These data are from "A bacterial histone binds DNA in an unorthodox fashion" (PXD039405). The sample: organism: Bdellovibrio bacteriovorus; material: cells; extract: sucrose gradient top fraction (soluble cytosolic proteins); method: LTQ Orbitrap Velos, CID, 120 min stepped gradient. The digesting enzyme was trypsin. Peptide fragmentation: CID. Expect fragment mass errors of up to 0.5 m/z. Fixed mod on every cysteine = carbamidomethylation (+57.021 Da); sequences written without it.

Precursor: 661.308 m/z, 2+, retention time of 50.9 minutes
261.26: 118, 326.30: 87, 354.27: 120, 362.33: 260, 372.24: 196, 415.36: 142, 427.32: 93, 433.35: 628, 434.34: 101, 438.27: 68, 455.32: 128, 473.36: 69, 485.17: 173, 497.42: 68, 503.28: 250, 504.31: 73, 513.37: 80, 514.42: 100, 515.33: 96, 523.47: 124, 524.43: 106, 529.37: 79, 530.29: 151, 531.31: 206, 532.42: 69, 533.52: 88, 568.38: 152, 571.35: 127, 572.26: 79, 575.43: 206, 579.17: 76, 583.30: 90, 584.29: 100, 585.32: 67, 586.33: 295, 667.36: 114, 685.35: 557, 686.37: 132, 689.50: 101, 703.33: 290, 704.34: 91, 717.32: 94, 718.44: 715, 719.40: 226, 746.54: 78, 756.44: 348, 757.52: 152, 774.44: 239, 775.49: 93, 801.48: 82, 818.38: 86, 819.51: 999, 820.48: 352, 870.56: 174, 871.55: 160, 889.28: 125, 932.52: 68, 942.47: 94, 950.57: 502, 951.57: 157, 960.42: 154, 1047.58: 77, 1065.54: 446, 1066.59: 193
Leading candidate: GAGADMTVAN[+0.9840]ATNK
Conf.: confident
Close rivals: nothing close
Modified residues: deamidation on N10 | Calculated monoisotopic mass: 1320.5980 Da | Backbone bonds with an ion: 9 of 13 | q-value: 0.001 | Taxon: Bdellovibrio bacteriovorus | Neutral mass: 1320.601 Da
Assignments: 261.26 [y2]; 362.33 [y3]; 433.35 [y4]; 718.44 [y7]; 819.51 [y8]; 950.57 [y9]; 1065.54 [y10]; 533.52 [y10^2+]; 372.24 [b5]; 503.28 [b6]; 703.33 [b8]; 774.44 [b9]; 960.42 [b11]; 415.36 [y4-H2O]; 530.29 [y5-H2O]; 531.31 [y5-NH3]; 801.48 [y8-H2O]; 1047.58 [y10-H2O]; 354.27 [b5-H2O]; 485.17 [b6-H2O]; 586.33 [b7-H2O]; 685.35 [b8-H2O]; 756.44 [b9-H2O]; 942.47 [b11-H2O]; 746.54 [a9]; 434.34 [y4 iso1]; 504.31 [b6 iso1]; 532.42 [y5-NH3 iso1]; 686.37 [b8-H2O iso1]; 704.34 [b8 iso1]; 719.40 [y7 iso1]; 757.52 [b9-H2O iso1]; 775.49 [b9 iso1]; 820.48 [y8 iso1]; 951.57 [y9 iso1]; 1066.59 [y10 iso1]